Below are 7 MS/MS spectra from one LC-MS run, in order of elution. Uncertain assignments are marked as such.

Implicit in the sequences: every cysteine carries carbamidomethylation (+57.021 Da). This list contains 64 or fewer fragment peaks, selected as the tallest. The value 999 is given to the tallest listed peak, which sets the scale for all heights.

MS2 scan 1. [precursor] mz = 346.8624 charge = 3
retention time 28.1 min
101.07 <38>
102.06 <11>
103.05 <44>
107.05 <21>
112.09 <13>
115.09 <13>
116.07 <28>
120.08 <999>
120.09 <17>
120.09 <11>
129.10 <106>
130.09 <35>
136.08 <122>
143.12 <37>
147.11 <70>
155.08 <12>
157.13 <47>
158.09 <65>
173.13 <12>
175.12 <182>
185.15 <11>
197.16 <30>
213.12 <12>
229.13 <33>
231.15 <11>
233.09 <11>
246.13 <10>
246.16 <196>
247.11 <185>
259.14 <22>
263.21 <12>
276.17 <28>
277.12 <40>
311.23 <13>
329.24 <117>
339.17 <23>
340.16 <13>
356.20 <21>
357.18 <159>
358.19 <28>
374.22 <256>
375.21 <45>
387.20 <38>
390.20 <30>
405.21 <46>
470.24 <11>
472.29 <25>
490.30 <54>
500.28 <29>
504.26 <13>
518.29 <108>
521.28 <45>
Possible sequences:
  KFELFQAR | very high, 99%
Fragment annotation:
175.12,y1
246.16,y2
374.22,y3
521.28,y4
276.17,b2
405.21,b3
518.29,b4
158.09,y1-17
229.13,y2-17
357.18,y3-17
504.26,y4-17
259.14,b2-17
387.20,b3-18
500.28,b4-18
490.30,a4
277.12,int(FE)
390.20,int(FEL)
101.07,Imm-Q
102.06,Imm-E
112.09,Imm-R-17
120.08,Imm-F

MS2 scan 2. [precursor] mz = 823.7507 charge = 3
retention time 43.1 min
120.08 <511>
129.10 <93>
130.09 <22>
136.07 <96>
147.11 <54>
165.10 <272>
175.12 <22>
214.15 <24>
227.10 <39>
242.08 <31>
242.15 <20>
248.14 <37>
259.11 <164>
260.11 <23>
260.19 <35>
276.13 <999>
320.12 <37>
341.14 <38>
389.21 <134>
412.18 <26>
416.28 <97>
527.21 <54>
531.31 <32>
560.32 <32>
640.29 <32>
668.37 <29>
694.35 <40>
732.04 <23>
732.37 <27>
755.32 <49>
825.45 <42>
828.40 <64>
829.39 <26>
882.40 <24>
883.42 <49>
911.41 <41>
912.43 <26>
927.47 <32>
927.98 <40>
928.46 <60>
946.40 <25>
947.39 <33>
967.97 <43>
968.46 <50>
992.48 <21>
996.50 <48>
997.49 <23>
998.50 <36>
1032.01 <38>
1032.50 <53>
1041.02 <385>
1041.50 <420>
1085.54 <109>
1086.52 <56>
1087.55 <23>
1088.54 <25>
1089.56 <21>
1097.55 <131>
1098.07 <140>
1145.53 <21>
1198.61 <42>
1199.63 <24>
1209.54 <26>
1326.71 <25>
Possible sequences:
  FQLPENADLDKISAVCHDGVLK | very high, 99%
Fragment annotation:
147.11,y1
260.19,y2
416.28,y4
531.31,y5
668.37,y6
828.40,y7
927.47,y8
998.50,y9
1085.54,y10
1198.61,y11
1326.71,y12
927.98,y17^2
992.48,y18^2
1041.02,y19^2
1097.55,y20^2
732.04,y20^3
276.13,b2
389.21,b3
129.10,y1-18
130.09,y1-17
1032.01,y19-18^2
1032.50,y19-17^2
1088.54,y20-18^2
259.11,b2-17
248.14,a2
214.15,int(QL-28)
227.10,int(PE)
242.15,int(QL)
341.14,int(PEN)
412.18,int(PENA)
640.29,int(PENADL)
120.08,Imm-F

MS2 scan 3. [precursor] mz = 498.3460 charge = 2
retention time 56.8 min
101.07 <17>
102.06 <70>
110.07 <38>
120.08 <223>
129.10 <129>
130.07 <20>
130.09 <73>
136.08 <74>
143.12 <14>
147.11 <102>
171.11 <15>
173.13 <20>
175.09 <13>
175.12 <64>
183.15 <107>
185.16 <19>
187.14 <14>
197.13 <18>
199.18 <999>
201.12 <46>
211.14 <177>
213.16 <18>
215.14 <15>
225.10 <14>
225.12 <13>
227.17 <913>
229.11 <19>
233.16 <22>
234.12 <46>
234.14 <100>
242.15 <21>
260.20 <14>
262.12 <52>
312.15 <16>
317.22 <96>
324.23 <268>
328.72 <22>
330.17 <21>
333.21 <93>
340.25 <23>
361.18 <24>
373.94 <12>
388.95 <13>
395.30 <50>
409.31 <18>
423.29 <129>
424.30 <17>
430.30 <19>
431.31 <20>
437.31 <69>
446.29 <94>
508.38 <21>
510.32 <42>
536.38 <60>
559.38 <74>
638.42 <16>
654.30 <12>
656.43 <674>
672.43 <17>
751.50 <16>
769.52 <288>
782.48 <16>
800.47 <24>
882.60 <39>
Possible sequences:
  LLLPLLVSK | very high, 99%
Fragment annotation:
147.11,y1
234.14,y2
333.21,y3
446.29,y4
559.38,y5
656.43,y6
328.72,y6^2
769.52,y7
882.60,y8
227.17,b2
340.25,b3
437.31,b4
129.10,y1-18
130.09,y1-17
215.14,y4-17^2
638.42,y6-18
751.50,y7-18
199.18,a2
409.31,a4
183.15,int(LP-28)
185.16,int(LV-28)
211.14,int(LP)
213.16,int(LV)
324.23,int(LLP)
423.29,int(PLLV)
510.32,int(PLLVS)

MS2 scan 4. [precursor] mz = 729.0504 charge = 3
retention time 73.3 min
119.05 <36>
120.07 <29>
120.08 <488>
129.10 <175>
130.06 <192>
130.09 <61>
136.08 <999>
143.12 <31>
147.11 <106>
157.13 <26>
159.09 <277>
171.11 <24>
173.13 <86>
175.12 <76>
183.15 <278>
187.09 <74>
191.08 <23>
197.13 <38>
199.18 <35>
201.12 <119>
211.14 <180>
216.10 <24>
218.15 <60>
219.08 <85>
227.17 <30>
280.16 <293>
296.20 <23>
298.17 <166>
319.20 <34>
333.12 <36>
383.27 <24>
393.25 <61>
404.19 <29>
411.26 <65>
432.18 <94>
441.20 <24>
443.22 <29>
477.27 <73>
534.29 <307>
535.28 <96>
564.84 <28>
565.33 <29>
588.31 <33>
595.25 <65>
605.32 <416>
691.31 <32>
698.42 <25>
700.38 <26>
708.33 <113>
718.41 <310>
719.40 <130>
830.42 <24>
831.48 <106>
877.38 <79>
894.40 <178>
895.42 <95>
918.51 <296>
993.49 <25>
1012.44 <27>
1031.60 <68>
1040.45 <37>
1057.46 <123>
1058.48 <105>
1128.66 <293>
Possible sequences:
  M[+15.9949]ANVYLWYPLSIIAGGTTAK | very high, 99%
Fragment annotation:
147.11,y1
218.15,y2
319.20,y3
477.27,y5
534.29,y6
605.32,y7
718.41,y8
831.48,y9
918.51,y10
1031.60,y11
1128.66,y12
564.84,y12^2
219.08,b2
333.12,b3
432.18,b4
595.25,b5
708.33,b6
894.40,b7
1057.46,b8
129.10,y1-18
130.09,y1-17
201.12,y2-17
588.31,y7-17
700.38,y8-18
691.31,b6-17
830.42,b7-64
877.38,b7-17
1040.45,b8-17
191.08,a2
404.19,a4
183.15,int(PL-28)
199.18,int(II-28)
211.14,int(PL)
216.10,int(GGT)
227.17,int(II)
280.16,int(PLS-18)
298.17,int(PLS)
136.08,Imm-Y
159.09,Imm-W
565.33,y12^2+i

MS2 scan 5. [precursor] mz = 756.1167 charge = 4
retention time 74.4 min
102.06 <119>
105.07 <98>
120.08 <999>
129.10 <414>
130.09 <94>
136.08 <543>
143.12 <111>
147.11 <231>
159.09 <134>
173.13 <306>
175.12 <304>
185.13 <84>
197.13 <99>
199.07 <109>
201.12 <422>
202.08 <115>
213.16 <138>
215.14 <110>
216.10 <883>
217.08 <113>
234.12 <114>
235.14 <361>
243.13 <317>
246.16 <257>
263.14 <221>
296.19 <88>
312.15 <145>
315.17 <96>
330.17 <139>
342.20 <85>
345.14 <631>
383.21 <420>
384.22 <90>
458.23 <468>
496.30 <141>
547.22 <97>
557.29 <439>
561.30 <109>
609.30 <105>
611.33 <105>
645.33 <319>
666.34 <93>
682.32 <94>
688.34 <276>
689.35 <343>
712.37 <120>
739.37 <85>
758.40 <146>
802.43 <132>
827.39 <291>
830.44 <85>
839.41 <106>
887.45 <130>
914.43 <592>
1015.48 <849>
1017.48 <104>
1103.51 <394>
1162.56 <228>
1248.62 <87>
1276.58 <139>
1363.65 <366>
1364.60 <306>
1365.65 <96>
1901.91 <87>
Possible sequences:
  SQELVMETNALESLLSNFTSDTDIHAR | very high, 99%
Fragment annotation:
175.12,y1
246.16,y2
383.21,y3
496.30,y4
611.33,y5
712.37,y6
827.39,y7
914.43,y8
1015.48,y9
1162.56,y10
1276.58,y11
1363.65,y12
682.32,y12^2
216.10,b2
345.14,b3
458.23,b4
557.29,b5
688.34,b6
1103.51,b10
1901.91,y17-17
199.07,b2-17
173.13,int(SL-28)
185.13,int(AL)
201.12,int(SL)
202.08,int(SN)
213.16,int(LV)
215.14,int(EL-28)
217.08,int(ES)
243.13,int(EL)
312.15,int(LES-18)
315.17,int(LSN)
330.17,int(LES)
342.20,int(ELV)
102.06,Imm-E
120.08,Imm-F

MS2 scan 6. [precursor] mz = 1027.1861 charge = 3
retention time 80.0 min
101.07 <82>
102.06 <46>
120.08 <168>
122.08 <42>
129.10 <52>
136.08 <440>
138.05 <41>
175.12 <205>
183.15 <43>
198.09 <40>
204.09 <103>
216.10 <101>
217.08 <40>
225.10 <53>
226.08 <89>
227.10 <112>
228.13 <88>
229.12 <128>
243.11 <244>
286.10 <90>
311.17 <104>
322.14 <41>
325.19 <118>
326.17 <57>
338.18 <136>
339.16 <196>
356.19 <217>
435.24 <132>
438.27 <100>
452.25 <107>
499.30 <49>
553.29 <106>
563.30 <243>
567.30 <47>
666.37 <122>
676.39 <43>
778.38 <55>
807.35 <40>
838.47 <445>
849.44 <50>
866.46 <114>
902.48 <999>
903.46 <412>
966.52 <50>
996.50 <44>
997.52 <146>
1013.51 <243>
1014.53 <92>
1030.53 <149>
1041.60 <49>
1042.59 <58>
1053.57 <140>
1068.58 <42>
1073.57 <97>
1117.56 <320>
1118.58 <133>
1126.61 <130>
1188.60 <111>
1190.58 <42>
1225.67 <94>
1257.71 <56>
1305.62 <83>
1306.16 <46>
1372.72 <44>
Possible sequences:
  IDPLNLEAFLVEASESYASQPEIQLM[+15.9949]R | very high, 99%
Fragment annotation:
175.12,y1
435.24,y3
563.30,y4
676.39,y5
902.48,y7
1030.53,y8
1117.56,y9
1188.60,y10
229.12,b2
326.17,b3
553.29,b5
666.37,b6
866.46,b8
1126.61,b10
1225.67,b11
499.30,y4-64
838.47,y7-64
1013.51,y8-17
1053.57,y9-64
778.38,b7-17
849.44,b8-17
996.50,b9-17
198.09,int(SQ-18)
216.10,int(SQ)
217.08,int(SE)
227.10,int(PE)
228.13,int(LN)
325.19,int(PLN)
438.27,int(PLNL)
101.07,Imm-Q
102.06,Imm-E
120.08,Imm-F
136.08,Imm-Y

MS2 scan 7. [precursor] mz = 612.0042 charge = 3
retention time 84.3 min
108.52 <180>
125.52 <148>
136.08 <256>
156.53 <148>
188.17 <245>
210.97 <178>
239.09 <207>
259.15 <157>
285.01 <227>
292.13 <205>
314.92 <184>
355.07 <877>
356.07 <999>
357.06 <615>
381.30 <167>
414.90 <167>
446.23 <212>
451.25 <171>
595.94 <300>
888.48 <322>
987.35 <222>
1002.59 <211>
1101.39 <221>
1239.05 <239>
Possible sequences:
  AGYISIDIITDLLEAAR | low, 60%
Fragment annotation:
446.23,y4
888.48,y8
292.13,b3
136.08,Imm-Y

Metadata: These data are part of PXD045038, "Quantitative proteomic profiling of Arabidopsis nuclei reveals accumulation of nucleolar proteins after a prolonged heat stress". Source organism: Arabidopsis thaliana. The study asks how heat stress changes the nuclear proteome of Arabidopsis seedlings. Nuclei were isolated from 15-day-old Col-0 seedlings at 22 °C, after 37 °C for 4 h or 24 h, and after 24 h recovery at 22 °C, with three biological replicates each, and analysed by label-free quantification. Percoll-gradient nuclei isolation from seedlings; nuclear proteins stacked in SDS-PAGE gel, in-gel trypsin digestion; nanoAcquity nanoLC coupled to Q Exactive Plus, data-dependent acquisition, label-free XIC quantification (Proline). Recorded for this sample: strain: Col-0; material: seedling nuclei; time: 15-day-old seedlings; medium: MS medium with 1% sucrose; extract: nuclear protein extract. Peptides were produced with trypsin as the protease. Instrument: Q Exactive Plus.